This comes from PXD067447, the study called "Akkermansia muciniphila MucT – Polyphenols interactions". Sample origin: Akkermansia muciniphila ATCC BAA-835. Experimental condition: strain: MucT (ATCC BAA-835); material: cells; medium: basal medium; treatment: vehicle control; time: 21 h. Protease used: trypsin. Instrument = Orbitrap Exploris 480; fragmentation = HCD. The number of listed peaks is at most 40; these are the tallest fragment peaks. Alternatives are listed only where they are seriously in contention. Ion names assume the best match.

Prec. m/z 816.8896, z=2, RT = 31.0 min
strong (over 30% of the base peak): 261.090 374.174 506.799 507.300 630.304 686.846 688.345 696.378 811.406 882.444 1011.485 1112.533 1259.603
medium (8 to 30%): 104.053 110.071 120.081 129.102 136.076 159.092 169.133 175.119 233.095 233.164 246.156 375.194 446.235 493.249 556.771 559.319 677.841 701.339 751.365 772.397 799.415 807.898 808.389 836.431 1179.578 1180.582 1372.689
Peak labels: 104.053 [immonium M]; 110.071 [immonium H]; 120.081 [immonium F]; 175.119 [y_1]; 233.095 [a_2]; 246.156 [y_2]; 261.090 [b_2]; 374.174 [b_3]; 446.235 [y_4]; 556.771 [y_10^2+]; 559.319 [y_5]; 630.304 [y_11^2+]; 677.841 [y_12-H2O^2+]; 686.846 [y_12^2+]; 696.378 [y_6]; 751.365 [y_13^2+]; 811.406 [y_7]; 882.444 [y_8]; 1011.485 [y_9]; 1112.533 [y_10]; 1259.603 [y_11]; 1372.689 [y_12]
Likeliest peptide: MELFTEADHLAEAR [very strong]
Molecular formula: C70H109N19O24S
Precursor error: +2.0 ppm
Intensity explained: 69%
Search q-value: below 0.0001
Protein match: Esterase/lipase-like protein (Amuc_0519, B2UNY7)
Neutral mass: 1631.765 Da
Stretches of unproven order: A11-E12